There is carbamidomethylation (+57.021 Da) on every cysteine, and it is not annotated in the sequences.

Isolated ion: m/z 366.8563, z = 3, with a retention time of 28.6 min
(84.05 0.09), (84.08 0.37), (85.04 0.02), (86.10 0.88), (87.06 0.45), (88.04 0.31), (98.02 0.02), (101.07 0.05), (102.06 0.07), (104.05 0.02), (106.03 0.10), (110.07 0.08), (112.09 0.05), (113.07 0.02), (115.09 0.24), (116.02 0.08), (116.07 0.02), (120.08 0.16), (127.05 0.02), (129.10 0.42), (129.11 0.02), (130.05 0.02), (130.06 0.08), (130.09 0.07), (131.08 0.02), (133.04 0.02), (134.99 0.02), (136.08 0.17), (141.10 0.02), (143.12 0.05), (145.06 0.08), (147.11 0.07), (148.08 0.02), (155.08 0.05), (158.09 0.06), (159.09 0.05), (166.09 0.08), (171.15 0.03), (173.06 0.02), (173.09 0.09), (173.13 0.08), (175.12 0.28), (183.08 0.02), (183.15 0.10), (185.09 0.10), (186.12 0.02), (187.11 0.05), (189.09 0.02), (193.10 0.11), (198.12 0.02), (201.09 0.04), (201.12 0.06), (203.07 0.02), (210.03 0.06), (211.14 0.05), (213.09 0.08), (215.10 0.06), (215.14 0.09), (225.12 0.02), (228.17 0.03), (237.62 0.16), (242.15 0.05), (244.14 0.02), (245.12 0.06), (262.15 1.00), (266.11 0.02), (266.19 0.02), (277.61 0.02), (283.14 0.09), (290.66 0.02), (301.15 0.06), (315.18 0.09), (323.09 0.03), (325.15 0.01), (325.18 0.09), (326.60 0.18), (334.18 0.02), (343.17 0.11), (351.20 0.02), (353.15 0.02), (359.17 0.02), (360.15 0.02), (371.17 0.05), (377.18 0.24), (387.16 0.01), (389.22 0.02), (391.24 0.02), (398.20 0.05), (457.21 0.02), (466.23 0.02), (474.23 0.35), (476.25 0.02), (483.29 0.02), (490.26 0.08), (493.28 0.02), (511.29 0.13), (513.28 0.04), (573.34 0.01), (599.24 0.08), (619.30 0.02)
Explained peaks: 262.15 y2, 86.10 imm. L/I, 87.06 imm. N, 84.08 imm. K-NH3, 474.23 y4, 88.04 a1, 175.12 y1, 377.18 y3, 237.62 y4++, 511.29 b5, 185.09 int(PD-CO), 183.15 int(PL-CO), 283.14 b3-H2O, 325.18 int(PLN), 213.09 int(PD), 145.06 a2, 158.09 y1-NH3, 301.15 b3, 245.12 y2-NH3, 211.14 int(PL), 398.20 b4, 112.09 imm. R-NH3, 360.15 y3-NH3, 186.12 int(GK), 457.21 y4-NH3, 493.28 b5-H2O, 173.06 b2, 359.17 y3-H2O, 483.29 a5, 244.14 y2-H2O, 203.07 int(DS)
Leading candidate: DGKPLNPDSR
Estimated confidence: confident
Modified residues: none | Elemental formula: C45H75N15O17 | Theoretical neutral mass: 1097.5465 Da | Error: +0.5 ppm | Matched intensity: 57% | Backbone bonds with an ion: 8 of 9 | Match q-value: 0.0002 | From protein: Carcinoembryonic antigen-related cell adhesion molecule 5 (si:ch211-264f5.6, E9QJI4)

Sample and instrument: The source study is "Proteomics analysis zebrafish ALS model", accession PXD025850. The analysed material came from Danio rerio. Experimental condition: material: whole larvae; time: 6 days post fertilization. Enzymatic digestion was performed using trypsin. The mass spectrometer used for acquisition was Q Exactive.